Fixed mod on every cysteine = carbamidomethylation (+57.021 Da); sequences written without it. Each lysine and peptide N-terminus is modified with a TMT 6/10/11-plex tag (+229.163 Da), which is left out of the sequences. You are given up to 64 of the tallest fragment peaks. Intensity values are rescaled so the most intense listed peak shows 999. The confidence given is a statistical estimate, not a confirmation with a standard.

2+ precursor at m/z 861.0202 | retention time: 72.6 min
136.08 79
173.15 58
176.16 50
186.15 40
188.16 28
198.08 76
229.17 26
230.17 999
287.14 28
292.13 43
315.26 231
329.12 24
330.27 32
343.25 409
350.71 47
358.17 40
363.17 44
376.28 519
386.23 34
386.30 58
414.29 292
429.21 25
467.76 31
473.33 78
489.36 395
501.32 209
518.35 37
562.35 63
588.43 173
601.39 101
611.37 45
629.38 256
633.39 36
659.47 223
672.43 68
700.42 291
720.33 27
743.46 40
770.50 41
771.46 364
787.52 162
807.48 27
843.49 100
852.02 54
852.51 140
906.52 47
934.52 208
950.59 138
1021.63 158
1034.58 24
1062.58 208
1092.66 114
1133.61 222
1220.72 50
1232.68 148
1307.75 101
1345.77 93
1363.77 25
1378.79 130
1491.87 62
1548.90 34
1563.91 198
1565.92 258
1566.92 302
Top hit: LASQAAYQAVLK, very high
Formula: C73[13C]8H135N17[15N]2O21 | Precursor mass error: -1.8 ppm | Backbone bonds with an ion: 11 of 11 | Cleavage: one end was not made by the enzyme | Stretches of unproven order: none
Peak labels:
* 136.08 = immonium Y
* 230.17 = tag ion
* 287.14 = int(ASQ)
* 292.13 = int(YQ)
* 315.26 = a1
* 343.25 = b1
* 358.17 = int(ASQA)
* 363.17 = int(AYQ)
* 376.28 = y1
* 386.30 = a2
* 414.29 = b2
* 473.33 = a3
* 489.36 = y2
* 501.32 = b3
* 588.43 = y3
* 601.39 = a4
* 611.37 = b4-H2O
* 629.38 = b4
* 659.47 = y4
* 672.43 = a5
* 700.42 = b5
* 743.46 = a6
* 770.50 = y5-NH3
* 771.46 = b6
* 787.52 = y5
* 852.02 = p-H2O++
* 852.51 = p-NH3++
* 906.52 = a7
* 934.52 = b7
* 950.59 = y6
* 1021.63 = y7
* 1034.58 = a8
* 1062.58 = b8
* 1092.66 = y8
* 1133.61 = b9
* 1220.72 = y9
* 1232.68 = b10
* 1307.75 = y10
* 1345.77 = b11
* 1378.79 = y11

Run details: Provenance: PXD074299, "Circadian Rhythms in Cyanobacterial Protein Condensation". Source species: Synechococcus elongatus PCC 7942 = FACHB-805. Recorded for this sample: strain: PCC 7942; time: dusk; extract: soluble supernatant fraction. The peptides result from digestion with trypsin. Fragmentation was carried out by HCD, with Orbitrap Fusion Lumos as the instrument.